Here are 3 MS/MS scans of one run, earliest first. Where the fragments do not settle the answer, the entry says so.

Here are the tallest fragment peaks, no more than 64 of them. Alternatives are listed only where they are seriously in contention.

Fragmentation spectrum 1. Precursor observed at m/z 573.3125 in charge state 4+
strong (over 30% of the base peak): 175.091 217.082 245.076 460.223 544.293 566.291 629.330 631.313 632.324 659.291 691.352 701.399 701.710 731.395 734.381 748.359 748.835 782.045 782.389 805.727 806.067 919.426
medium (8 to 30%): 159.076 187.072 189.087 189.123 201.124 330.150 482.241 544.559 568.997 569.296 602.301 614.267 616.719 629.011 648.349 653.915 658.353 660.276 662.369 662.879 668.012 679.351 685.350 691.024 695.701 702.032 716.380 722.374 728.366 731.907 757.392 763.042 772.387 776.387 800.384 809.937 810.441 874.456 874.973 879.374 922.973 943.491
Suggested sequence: SARTTNPTAKRQFVQSAKEVA (60%); else other (40%)
Labelled peaks:
- b2, 159.08
- y2, 189.12
- b6, 631.31
- b12-NH3++, 648.35
- b18+++, 658.35
- b7, 728.37
- b17++, 922.97

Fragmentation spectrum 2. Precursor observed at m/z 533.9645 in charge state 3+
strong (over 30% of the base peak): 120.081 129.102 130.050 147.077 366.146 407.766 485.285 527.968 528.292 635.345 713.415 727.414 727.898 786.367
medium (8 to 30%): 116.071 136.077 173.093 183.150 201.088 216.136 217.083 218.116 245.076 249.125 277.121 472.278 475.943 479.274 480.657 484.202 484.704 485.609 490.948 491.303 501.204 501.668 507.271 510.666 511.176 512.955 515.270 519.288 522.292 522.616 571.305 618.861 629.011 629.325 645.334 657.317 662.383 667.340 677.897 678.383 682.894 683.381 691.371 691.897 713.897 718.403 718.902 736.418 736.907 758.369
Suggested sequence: ERELEEARKKLAQ (95%)
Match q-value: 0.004
Labelled peaks:
- y1-NH3, 130.05
- y1, 147.08
- y2-NH3, 201.09
- y2, 218.12
- y7++, 407.77
- EARK internal, 485.29
- precursor-H2O+++, 527.97
- precursor-NH3+++, 528.29
- b9++, 571.31
- a5, 629.33
- b10++, 635.35
- b5, 657.32
- b11-H2O++, 682.89
- b11-NH3++, 683.38
- b11++, 691.90
- b12-H2O++, 718.40
- b12-NH3++, 718.90
- b12++, 727.41
- a6, 758.37
- b6, 786.37

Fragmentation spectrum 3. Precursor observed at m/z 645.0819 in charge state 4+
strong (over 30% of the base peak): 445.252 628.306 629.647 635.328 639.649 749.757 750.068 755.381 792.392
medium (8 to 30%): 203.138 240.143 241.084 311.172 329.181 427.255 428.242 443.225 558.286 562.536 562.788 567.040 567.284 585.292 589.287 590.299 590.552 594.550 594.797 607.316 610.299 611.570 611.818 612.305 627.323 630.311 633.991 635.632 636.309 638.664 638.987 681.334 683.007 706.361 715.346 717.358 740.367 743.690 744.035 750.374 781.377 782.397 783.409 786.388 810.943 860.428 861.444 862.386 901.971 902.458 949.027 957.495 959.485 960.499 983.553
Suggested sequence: AEKPEREAKEQHQKLWEEQLA (90%)
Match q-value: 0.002
Protein: Glucosidase 2 subunit beta (PRKCSH, P14314)
Location: 183-203
Labelled peaks:
- y2, 203.14
- b3-H2O, 311.17
- b3, 329.18
- y5, 589.29
- y20++++, 627.32
- b12++, 717.36
- y18+++, 750.37
- b13++, 781.38
- b19+++, 792.39
- y14-H2O++, 860.43
- b15++, 901.97

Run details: Organism: Homo sapiens. Healthy donors gave serum before a meal and 3, 5, 7 and 9 h after a meal to follow how microbiota-derived (non-human) peptides in the bloodstream change over time after food intake. Serum peptidomes were searched against a combined human and human-microbiota protein database. Sample details: material: blood serum; clinical group: healthy; extract: endogenous peptides (below 10 kDa ultrafiltrate, C18 desalted). Digestion enzyme: none used. The spectra were recorded on Q Exactive HF.